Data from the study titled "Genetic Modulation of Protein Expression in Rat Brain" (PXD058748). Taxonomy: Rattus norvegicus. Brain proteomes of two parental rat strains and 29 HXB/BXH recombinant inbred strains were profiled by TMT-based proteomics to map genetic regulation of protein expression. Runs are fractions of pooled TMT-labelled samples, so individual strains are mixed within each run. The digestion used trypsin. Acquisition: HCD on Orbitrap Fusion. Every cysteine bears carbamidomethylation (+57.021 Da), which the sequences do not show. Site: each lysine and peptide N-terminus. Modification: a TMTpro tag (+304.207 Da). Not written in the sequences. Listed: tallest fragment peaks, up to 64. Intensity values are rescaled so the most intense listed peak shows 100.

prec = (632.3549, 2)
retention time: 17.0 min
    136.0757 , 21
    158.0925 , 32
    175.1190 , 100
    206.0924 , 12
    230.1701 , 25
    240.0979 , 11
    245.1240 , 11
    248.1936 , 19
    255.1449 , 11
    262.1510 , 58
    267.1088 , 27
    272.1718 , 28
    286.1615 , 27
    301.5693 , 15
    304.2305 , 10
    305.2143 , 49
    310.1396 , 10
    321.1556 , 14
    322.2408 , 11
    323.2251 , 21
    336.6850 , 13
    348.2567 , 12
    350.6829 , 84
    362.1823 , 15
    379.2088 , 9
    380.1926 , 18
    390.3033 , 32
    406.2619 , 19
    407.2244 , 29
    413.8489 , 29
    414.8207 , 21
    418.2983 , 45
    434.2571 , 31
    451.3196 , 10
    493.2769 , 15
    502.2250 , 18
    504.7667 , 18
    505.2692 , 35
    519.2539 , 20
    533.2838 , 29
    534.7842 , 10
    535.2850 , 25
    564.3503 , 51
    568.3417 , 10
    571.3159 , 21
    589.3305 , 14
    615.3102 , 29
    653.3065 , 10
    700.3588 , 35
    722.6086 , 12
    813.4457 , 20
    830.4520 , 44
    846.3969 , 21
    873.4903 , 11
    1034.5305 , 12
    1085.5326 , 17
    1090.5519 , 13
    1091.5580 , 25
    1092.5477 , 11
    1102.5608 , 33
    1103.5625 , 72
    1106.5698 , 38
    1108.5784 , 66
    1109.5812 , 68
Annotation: 175.1190 = y1, 564.3503 = y4, 830.4520 = y6, 434.2571 = b1, 571.3159 = b2, 700.3588 = b3, 813.4457 = b4, 407.2244 = b4++, 158.0925 = y1-NH3, 321.1556 = y2-NH3, 406.2619 = a1, 362.1823 = HEL-H2O internal, 380.1926 = HEL internal, 493.2769 = HELL internal, 136.0757 = imm Y, 305.2143 = cleaved tag
Top candidate: EHELLYR
Confidence in the match: fairly high, 90%
Chemical formula: C51[13C]7H91N13[15N]2O16
Monoisotopic mass: 1262.6944 Da
Source protein: MTCL family member 3 (Mtcl3, A0ABK0L8H3)
Organism: Rattus norvegicus
Observed mass: 1262.695 Da